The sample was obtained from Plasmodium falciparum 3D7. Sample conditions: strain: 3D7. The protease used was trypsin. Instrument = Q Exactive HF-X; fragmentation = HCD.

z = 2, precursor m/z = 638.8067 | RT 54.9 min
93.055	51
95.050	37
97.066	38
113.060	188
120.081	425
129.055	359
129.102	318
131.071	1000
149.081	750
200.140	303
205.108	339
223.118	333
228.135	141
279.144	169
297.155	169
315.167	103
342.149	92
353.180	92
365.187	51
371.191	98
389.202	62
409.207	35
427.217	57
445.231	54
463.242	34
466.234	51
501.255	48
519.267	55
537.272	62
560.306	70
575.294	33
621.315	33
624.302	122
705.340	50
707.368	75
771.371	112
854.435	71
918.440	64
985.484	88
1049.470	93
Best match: QVMFFSATM[Oxidation]AK - 0.99
Modified residues: oxidation on M9 | Molecular formula: C57H89N13O16S2 | Theoretical neutral mass: 1275.5992 Da | Precursor mass error: -0.2 ppm | Bonds covered: 7 of 10 | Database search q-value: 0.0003 | Taxon: Plasmodium falciparum | Measured neutral mass: 1275.599 Da | Order not shown by the fragments: Q1-V2, M9-K11
Assignments: imm(F) (120.08), y1-H2O (129.10), a2 (200.14), b2 (228.14), b3-NH3 (342.15), y3 (365.19), y4 (466.23), y5 (537.27), y6-CH4SO (560.31), y6 (624.30), y7 (771.37), y8 (918.44), y9-CH4SO (985.48)